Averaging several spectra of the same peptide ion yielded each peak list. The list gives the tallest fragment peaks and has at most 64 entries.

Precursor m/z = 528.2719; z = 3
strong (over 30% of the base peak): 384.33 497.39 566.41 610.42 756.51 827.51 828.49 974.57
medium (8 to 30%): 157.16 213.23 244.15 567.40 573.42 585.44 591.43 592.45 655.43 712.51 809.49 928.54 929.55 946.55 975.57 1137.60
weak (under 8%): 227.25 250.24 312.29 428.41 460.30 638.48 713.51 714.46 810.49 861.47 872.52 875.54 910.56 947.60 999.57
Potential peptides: {"HVFLSAGDFYLASR": "near certain"}
Mods: none | Chemical formula: C74H107N19O20 | Calculated mass: 1581.7940 Da | Share of listed intensity explained: 80% | Bonds covered: 8 of 13 | Order not shown by the fragments: H1-F3, L11-R14
Fragment annotation: 827.51 (b8), 566.41 (b5-H2O), 756.51 (y6), 828.49 (b8 M+1), 974.57 (b9), 384.33 (b3), 497.39 (b4), 975.57 (b9 M+1), 928.54 (y8), 567.40 (b5-H2O M+1), 655.43 (b6), 157.16 (y1-H2O), 244.15 (y2-H2O), 591.43 (y5-H2O or y11-H2O²⁺), 712.51 (b7), 946.55 (a9), 1137.60 (b10), 929.55 (y8 M+1), 809.49 (b8-H2O), 428.41 (y4-H2O), 713.51 (b7 M+1), 810.49 (b8-H2O M+1), 999.57 (y9), 910.56 (y8-H2O)

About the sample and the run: Sample organism: Zea mays. Method used for fragmentation: HCD. Fragment m/z values are accurate only to about 0.5.